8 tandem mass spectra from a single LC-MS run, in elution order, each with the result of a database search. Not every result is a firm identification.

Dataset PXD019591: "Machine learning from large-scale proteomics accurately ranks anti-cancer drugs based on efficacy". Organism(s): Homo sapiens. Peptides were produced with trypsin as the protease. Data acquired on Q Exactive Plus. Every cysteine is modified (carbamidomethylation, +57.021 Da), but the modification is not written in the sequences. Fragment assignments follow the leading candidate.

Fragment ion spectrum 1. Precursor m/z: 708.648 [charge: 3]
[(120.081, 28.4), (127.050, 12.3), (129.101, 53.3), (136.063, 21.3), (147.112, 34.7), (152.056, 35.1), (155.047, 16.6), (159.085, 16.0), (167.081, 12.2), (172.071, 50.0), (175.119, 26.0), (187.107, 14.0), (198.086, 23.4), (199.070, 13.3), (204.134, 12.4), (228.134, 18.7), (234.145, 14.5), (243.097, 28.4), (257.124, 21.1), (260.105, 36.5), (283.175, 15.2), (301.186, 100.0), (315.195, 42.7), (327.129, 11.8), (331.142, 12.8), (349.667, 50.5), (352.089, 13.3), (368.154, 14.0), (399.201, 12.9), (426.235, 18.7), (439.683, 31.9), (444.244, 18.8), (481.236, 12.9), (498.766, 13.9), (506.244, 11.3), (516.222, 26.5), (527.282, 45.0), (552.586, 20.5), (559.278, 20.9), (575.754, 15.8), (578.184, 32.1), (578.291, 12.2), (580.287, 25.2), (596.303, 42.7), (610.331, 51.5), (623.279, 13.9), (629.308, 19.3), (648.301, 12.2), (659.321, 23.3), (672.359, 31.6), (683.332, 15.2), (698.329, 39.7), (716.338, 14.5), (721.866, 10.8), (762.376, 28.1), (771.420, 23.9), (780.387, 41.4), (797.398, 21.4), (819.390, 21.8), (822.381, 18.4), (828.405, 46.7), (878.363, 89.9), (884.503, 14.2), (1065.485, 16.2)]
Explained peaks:
- y1-H2O, 129.101
- y1, 147.112
- y2-NH3, 187.107
- y2, 204.134
- internal QAG, 257.124
- b2, 260.105
- y3-H2O, 283.175
- y3, 301.186
- b3, 331.142
- internal PSS(ph), 352.089
- y8^2, 439.683
- b5, 516.222
- y5, 527.282
- internal PSS(ph)PE, 578.184
- y6-H3PO4, 596.303
- b6, 629.308
- y7-H3PO4, 683.332
- b7-H2O, 698.329
- b7, 716.338
- y8-H3PO4, 780.387
- b8-H2O, 797.398
- y8, 878.363
Possible peptides:
- MQAGQISVQSSEPSS(ph)PEPGK (good, 95%)
Matched intensity: 44%; Source protein: Zinc finger E-box-binding homeobox 1 (ZEB1, P37275); Residues: 632-651; Precursor neutral mass: 2122.922 Da

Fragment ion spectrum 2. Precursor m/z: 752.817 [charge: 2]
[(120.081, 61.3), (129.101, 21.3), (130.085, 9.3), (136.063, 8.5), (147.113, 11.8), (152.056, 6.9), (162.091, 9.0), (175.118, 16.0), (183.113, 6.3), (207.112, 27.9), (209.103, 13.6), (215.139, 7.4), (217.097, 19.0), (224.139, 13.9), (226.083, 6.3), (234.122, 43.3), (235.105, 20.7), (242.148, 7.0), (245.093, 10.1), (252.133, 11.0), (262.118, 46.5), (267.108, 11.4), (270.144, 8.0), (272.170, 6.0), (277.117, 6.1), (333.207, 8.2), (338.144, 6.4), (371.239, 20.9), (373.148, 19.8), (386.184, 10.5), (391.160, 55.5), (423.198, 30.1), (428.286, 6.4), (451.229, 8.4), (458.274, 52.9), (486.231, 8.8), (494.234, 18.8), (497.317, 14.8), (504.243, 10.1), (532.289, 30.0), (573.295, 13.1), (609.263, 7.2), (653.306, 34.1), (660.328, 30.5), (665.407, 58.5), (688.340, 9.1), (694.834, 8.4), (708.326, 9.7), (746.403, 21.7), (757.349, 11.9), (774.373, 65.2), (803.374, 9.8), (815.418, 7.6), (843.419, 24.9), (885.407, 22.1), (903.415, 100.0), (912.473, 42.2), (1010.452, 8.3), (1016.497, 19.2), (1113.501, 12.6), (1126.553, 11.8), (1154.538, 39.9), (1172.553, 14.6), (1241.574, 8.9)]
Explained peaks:
- imm. F, 120.081
- y1, 175.118
- a2, 207.112
- b2-H2O, 217.097
- b2, 235.105
- y3, 371.239
- b4-H3PO4, 391.160
- y4, 458.274
- b5-H3PO4, 504.243
- y5, 573.295
- y6, 660.328
- y7-NH3, 757.349
- y7, 774.373
- y8-H2O, 885.407
- y8, 903.415
- y9, 1016.497
- y11-H3PO4, 1172.553
Possible peptides:
- FSS(ph)SIENSDSPVR (tentative, 55%)
- FSSS(ph)IENSDSPVR (tentative, 40%)
Source protein: Supervillin (SVIL, O95425); Residues: 911-923; Precursor neutral mass: 1503.619 Da

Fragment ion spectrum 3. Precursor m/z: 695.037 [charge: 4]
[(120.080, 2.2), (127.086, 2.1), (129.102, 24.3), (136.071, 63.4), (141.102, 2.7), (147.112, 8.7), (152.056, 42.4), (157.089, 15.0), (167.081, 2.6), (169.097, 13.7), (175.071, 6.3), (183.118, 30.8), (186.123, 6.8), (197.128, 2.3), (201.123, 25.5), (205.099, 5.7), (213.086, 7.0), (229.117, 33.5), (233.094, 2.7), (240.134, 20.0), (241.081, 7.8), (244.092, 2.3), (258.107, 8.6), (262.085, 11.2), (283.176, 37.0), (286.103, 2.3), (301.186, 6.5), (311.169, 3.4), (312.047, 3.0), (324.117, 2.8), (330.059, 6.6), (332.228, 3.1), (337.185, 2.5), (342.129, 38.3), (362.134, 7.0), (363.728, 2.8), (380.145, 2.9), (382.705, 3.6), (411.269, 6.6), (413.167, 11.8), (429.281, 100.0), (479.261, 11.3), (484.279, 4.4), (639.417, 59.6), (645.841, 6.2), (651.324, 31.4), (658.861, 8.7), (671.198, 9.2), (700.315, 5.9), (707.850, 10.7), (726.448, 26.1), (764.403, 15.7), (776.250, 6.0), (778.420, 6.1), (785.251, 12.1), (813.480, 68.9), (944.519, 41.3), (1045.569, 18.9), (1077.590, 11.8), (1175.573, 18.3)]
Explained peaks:
- y1-H2O, 129.102
- y1, 147.112
- internal SS, 175.071
- internal GK, 186.123
- a2, 201.123
- internal TM-CO, 205.099
- b2, 229.117
- internal TM, 233.094
- internal EN, 244.092
- internal PGK, 283.176
- y3, 332.228
- internal DYT-H2O, 362.134
- y7^2, 363.728
- internal DYT, 380.145
- y4-H2O, 411.269
- y4, 429.281
- y6, 639.417
- y7, 726.448
- b13-H2O^2, 776.250
- b13^2, 785.251
- y8, 813.480
- y9, 944.519
- y10, 1045.569
Possible peptides:
- LDSS(ph)EMDHSENEDYTMSSPLPGKK (speculative, 30%)
- LDS(ph)SEMDHSENEDYTMSSPLPGKK (speculative, 30%)
- LDSSEMDHS(ph)ENEDYTMSSPLPGKK (speculative, 30%)
Source protein: Sister chromatid cohesion protein PDS5 homolog B (PDS5B, Q9NTI5); Residues: 1174-1197; Precursor neutral mass: 2776.119 Da

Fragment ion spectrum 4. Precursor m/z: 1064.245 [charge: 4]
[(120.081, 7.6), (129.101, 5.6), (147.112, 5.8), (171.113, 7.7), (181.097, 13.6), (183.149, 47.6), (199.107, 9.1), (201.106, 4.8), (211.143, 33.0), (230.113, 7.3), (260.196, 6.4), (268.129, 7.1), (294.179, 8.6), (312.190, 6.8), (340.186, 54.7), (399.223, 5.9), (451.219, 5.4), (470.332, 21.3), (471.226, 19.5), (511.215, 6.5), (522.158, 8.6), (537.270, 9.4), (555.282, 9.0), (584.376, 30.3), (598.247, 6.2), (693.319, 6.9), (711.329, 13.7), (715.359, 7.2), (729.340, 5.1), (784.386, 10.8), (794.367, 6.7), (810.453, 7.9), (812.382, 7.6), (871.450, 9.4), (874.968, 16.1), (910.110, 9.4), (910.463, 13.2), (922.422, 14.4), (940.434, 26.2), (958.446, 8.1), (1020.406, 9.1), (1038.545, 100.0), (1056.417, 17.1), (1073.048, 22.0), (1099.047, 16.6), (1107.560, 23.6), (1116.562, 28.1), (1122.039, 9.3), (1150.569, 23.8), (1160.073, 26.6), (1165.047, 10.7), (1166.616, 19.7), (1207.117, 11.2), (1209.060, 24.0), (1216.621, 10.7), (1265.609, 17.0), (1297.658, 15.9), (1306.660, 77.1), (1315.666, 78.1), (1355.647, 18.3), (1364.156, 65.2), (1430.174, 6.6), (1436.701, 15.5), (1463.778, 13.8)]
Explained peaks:
- y1-H2O, 129.101
- y1, 147.112
- internal PT-CO, 171.113
- internal PT-H2O, 181.097
- internal PI-CO, 183.149
- internal PT, 199.107
- internal PI, 211.143
- internal TQ, 230.113
- y2, 260.196
- internal PTL-H2O, 294.179
- internal PTL, 312.190
- internal PIE, 340.186
- internal PTLS, 399.223
- y4, 470.332
- internal PIEM, 471.226
- b5-H2O, 522.158
- y5, 584.376
- b8-H3PO4, 729.340
- y15^2, 810.453
- y16^2, 874.968
- y25^3, 910.110
- b10-H3PO4, 958.446
- y19^2, 1038.545
- b10, 1056.417
- y20-H3PO4^2, 1073.048
- y21-H3PO4^2, 1116.562
- y20^2, 1122.039
- y22-H3PO4^2, 1160.073
- y11, 1166.616
- y22^2, 1209.060
- y23-H3PO4^2, 1216.621
- y23^2, 1265.609
- y25-H3PO4^2, 1315.666
- y25-H2O^2, 1355.647
- y26^2, 1430.174
- y14, 1463.778
Possible peptides:
- SSS(ph)PTSSLTQPIEMPTLSSS(ph)PTEERPTVGPGQQDNPLLK (tentative, 50%)
- SS(ph)SPTSSLTQPIEMPTLSSS(ph)PTEERPTVGPGQQDNPLLK (speculative, 10%)
- S(ph)SSPTSSLTQPIEMPTLSSS(ph)PTEERPTVGPGQQDNPLLK (speculative, 10%)
Precursor neutral mass: 4252.951 Da

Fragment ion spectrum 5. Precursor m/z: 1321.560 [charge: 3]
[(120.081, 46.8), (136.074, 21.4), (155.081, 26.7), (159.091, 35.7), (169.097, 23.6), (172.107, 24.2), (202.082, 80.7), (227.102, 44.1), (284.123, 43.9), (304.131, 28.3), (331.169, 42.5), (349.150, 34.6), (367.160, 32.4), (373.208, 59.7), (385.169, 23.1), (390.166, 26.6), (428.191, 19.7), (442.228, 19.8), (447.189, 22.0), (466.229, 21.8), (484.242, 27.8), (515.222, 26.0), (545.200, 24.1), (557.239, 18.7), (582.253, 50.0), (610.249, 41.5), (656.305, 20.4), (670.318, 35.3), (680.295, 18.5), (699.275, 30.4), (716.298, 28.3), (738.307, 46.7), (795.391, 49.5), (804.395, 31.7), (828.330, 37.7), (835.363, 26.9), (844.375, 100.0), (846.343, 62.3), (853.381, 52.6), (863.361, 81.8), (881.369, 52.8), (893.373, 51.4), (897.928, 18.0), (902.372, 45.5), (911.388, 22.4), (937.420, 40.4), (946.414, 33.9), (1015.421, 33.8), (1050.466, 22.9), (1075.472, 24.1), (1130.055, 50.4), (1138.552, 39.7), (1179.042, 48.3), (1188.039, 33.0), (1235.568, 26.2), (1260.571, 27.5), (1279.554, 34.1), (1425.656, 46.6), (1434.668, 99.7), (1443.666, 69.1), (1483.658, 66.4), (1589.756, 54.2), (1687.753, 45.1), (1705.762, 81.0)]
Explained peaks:
- imm. F, 120.081
- imm. Y, 136.074
- imm. W, 159.091
- b2, 202.082
- internal PAD, 284.123
- b3, 349.150
- y3, 373.208
- internal PADT, 385.169
- internal PEY, 390.166
- y4-H3PO4, 442.228
- internal PEYG, 447.189
- internal PADTV, 484.242
- internal PAMEQ, 557.239
- internal PEYGY, 610.249
- internal PAMEQV, 656.305
- internal PADTVW, 670.318
- b8-H2O, 716.298
- y6, 738.307
- y15-H3PO4^2, 853.381
- b9-H2O, 863.361
- b9, 881.369
- y15-H2O^2, 893.373
- y15^2, 902.372
- y16-H3PO4^2, 946.414
- y9-H3PO4, 1050.466
- y21-H3PO4^2, 1188.039
- y15-H3PO4, 1705.762
Possible peptides:
- SNFSSGPGFPEYGYPADTVWPAMEQVS(ph)SRPTS(ph)PEK (tentative, 55%)
- SNFSSGPGFPEYGYPADTVWPAMEQVSS(ph)RPTS(ph)PEK (speculative, 30%)
Source protein: Protein transport protein Sec16A (SEC16A, O15027); Residues: 1410-1444; Precursor neutral mass: 3961.658 Da

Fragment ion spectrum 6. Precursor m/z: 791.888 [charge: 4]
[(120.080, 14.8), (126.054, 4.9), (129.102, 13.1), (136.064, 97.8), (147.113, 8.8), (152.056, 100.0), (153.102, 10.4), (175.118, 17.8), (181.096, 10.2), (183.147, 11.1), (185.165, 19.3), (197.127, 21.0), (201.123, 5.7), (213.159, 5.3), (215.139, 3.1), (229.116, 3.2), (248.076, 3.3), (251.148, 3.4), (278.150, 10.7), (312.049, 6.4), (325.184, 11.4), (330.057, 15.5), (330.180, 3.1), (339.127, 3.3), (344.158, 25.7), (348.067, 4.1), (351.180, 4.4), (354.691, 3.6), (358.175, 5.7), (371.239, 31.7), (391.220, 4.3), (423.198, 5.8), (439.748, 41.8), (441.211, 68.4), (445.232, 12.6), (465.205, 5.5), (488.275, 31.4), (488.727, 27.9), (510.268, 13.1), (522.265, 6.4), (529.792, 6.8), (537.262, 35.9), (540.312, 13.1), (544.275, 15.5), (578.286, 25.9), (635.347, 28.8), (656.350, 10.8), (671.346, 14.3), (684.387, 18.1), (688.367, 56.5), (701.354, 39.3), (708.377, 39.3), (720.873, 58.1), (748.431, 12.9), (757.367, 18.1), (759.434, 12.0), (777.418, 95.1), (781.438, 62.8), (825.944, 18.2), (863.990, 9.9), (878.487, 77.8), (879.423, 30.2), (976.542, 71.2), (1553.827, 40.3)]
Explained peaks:
- y1, 175.118
- a2, 185.165
- internal PV, 197.127
- internal LD-CO, 201.123
- b2, 213.159
- internal LD, 229.116
- internal HL, 251.148
- internal PPY, 358.175
- y3, 371.239
- y7-H3PO4^2, 391.220
- internal LGDH, 423.198
- y8-H3PO4^2, 439.748
- internal PTHE, 465.205
- y9-H3PO4^2, 488.275
- b5, 522.265
- y9^2, 537.262
- internal PTHEL, 578.286
- b6, 635.347
- b12^2, 656.350
- y6-H3PO4, 684.387
- b13^2, 720.873
- b7, 748.431
- y13-H3PO4^2, 757.367
- b14^2, 777.418
- y7-H3PO4, 781.438
- b15^2, 825.944
- y8-H3PO4, 878.487
- b9, 976.542
- b14, 1553.827
Possible peptides:
- VLGDHLLLDPTHELPPYT(ph)PPPMLS(ph)PVR (good, 85%)
- VLGDHLLLDPTHELPPY(ph)TPPPMLS(ph)PVR (speculative, 15%)
Matched intensity: 52%; Source protein: Transcriptional-regulating factor 1 (TRERF1, Q96PN7); Residues: 692-718; Precursor neutral mass: 3163.523 Da

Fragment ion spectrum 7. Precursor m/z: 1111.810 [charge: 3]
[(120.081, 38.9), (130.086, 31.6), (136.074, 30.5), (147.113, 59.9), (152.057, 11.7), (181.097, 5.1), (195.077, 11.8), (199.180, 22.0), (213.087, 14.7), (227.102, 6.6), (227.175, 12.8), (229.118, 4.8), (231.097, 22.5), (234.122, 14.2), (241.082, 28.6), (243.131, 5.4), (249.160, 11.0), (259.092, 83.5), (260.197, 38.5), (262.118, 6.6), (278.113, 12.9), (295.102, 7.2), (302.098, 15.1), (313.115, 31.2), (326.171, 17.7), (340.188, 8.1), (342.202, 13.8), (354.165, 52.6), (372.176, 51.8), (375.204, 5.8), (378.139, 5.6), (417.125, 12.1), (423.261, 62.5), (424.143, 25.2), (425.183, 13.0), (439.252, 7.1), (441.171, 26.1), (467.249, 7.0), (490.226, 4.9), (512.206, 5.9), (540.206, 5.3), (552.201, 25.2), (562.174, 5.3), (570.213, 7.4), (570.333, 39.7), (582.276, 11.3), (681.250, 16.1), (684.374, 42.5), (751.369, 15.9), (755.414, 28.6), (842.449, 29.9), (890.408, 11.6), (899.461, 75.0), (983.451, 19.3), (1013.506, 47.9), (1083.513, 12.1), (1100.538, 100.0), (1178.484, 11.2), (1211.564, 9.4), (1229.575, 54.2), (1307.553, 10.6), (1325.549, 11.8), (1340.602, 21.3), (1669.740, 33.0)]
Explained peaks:
- imm. F, 120.081
- y1-NH3, 130.086
- imm. Y, 136.074
- y1, 147.113
- internal LL-CO, 199.180
- internal LL, 227.175
- internal LD, 229.118
- a2, 231.097
- internal NF-CO, 234.122
- b2-H2O, 241.082
- b2, 259.092
- y2, 260.197
- internal NF, 262.118
- internal YN, 278.113
- internal DGE, 302.098
- internal LLD, 342.202
- b3-H2O, 354.165
- b3, 372.176
- internal NFL, 375.204
- internal DGED, 417.125
- y3, 423.261
- internal YNF, 425.183
- b4-H2O, 467.249
- internal DYNF, 540.206
- y4, 570.333
- b5-H2O, 582.276
- y5, 684.374
- y6, 755.414
- y7, 842.449
- y8, 899.461
- y9, 1013.506
- y10-NH3, 1083.513
- y10, 1100.538
- b10, 1178.484
- y11-H2O, 1211.564
- y11, 1229.575
- b11-H2O, 1307.553
- b11, 1325.549
- y12-NH3, 1340.602
- y16-H3PO4, 1669.740
Possible peptides:
- EELLDGEDYNFLQGAS(ph)DQESNGSANFYIK (firm, 99%)
Matched intensity: 79%; Source protein: MBT domain-containing protein 1 (MBTD1, Q05BQ5); Residues: 597-625; Precursor neutral mass: 3332.408 Da

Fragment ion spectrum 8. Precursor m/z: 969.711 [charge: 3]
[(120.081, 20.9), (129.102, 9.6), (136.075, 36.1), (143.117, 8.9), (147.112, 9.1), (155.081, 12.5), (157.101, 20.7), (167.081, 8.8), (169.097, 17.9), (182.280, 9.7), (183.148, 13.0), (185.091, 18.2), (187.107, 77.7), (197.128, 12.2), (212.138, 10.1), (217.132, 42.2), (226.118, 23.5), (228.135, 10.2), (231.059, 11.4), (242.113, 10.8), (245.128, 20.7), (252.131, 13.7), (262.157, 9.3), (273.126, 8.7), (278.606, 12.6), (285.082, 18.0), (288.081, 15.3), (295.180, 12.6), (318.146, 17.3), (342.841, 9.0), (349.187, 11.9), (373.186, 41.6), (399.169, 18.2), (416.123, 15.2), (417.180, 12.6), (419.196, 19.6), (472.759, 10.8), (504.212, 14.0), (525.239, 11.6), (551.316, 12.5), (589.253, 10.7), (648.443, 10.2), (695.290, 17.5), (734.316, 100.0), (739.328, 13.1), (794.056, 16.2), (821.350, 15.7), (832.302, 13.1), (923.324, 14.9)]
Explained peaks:
- imm. F, 120.081
- imm. Y, 136.075
- internal SP-H2O, 167.081
- internal SP, 185.091
- y2-H3PO4, 187.107
- internal PF-CO, 217.132
- internal LN, 228.135
- b2, 231.059
- internal PF, 245.128
- y2, 285.082
- b3, 288.081
- y3-H3PO4, 318.146
- internal PFQ, 373.186
- y3, 416.123
- internal PSMT, 417.180
- y4-H3PO4, 419.196
- y7-H3PO4, 734.316
- y8-H3PO4, 821.350
- y7, 832.302
- b9, 923.324
Possible peptides:
- DDGEMGGNFLNPFQSESYSPSMTMS(ph)V (good, 90%)
Matched intensity: 59%; Source protein: Single-stranded DNA-binding protein 2 (SSBP2, P81877); Residues: 336-361; Precursor neutral mass: 2906.111 Da